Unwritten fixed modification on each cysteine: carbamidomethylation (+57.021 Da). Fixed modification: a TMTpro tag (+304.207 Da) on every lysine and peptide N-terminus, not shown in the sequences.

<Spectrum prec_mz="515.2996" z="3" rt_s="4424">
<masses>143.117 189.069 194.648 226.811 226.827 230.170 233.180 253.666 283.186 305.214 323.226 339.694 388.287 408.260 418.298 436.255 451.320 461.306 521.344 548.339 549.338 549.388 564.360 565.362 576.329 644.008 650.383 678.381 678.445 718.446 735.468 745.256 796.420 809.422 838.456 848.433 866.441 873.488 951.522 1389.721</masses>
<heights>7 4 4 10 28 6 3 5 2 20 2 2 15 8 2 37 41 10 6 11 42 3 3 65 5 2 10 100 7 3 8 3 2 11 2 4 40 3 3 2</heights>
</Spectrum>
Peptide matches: {"MLEMGLNK": "very high"}
Modified residues: only the fixed ones; Elemental formula: C55[13C]14H120N12[15N]4O18S2; Error: +0.7 ppm; Matched intensity: 77%; Bond coverage: 7 of 7; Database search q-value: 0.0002
Ion assignments: 189.069 int MG | 283.186 y2 2+ | 305.214 whole tag | 408.260 a1 | 436.255 b1 | 451.320 y1 | 521.344 a2 | 548.339 y2-NH3 | 549.338 b2 | 565.362 y2 | 650.383 a3 | 678.381 b3 | 678.445 y3 | 718.446 y4-NH3 | 735.468 y4 | 809.422 b4 | 848.433 b5-H2O | 866.441 b5

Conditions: Digestion of the proteins employed trypsin. Mass spectrometer used: Orbitrap Fusion Lumos.